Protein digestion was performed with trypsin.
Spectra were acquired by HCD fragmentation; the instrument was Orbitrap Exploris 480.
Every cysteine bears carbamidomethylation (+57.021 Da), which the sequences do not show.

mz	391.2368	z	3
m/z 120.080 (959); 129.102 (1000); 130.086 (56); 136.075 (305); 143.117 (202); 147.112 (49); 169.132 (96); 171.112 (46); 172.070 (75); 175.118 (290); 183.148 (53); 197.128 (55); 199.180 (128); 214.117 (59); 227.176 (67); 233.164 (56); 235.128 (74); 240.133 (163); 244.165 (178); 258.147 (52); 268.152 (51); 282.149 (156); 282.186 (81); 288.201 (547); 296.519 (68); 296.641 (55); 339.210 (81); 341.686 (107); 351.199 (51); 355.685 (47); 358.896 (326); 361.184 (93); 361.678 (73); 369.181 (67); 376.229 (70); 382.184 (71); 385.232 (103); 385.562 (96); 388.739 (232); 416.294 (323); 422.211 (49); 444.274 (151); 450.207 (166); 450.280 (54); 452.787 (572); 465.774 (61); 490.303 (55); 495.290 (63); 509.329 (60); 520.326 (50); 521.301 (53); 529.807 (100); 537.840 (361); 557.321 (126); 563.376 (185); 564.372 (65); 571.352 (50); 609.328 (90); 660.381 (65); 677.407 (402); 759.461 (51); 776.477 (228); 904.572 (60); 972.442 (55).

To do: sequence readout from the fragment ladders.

The precursor's neutral mass is 1170.689 Da, given m/z 391.2368 and charge 3+.

We read the y series from the C-terminus, starting from water plus a proton (19.018):
y1 175.118: +156.100 = R
y2 288.201: +113.083 = L/I
y3 416.294: +128.093 = K
y5 677.407: +261.113 = possibly F + N
y6 776.477: +99.070 = V
y7 904.572: +128.095 = K
Last y ion to whole peptide (MH+): 267.12 = residues left unassigned

For the b series, read from the N-terminus and start from a proton (1.007):
b? 495.290: +494.283 = residues left unassigned
b? 609.328: +114.038 = N

Joining the ladders at b 609.328 and y 416.294: 147.08 = F

From these steps alone: (267.12 Da)KVNFKLR. Any L could be I.

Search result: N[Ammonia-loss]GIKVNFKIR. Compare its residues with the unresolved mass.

267.12: N[Ammonia-loss]GI, 267.122 by calculation
Total: 1170.687 Da calculated, 1170.689 Da from the precursor.

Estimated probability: 0.90
Assigned peaks: 175.118 -> y1, 288.201 -> y2, 416.294 -> y3, 282.186 -> y4++, 677.407 -> y5, 339.210 -> y5++, 776.477 -> y6, 388.739 -> y6++, 904.572 -> y7, 452.787 -> y7++, 509.329 -> y8++, 537.840 -> y9++, 358.896 -> y9+++, 495.290 -> b5, 609.328 -> b6, 660.381 -> y5-NH3, 444.274 -> y7-NH3++, 240.133 -> a3, 385.232 -> parent-H2O+++, 385.562 -> parent-NH3+++, 143.117 -> GI-CO internal, 171.112 -> GI internal, 214.117 -> VN internal, 361.184 -> VNF internal, 120.080 -> Imm-F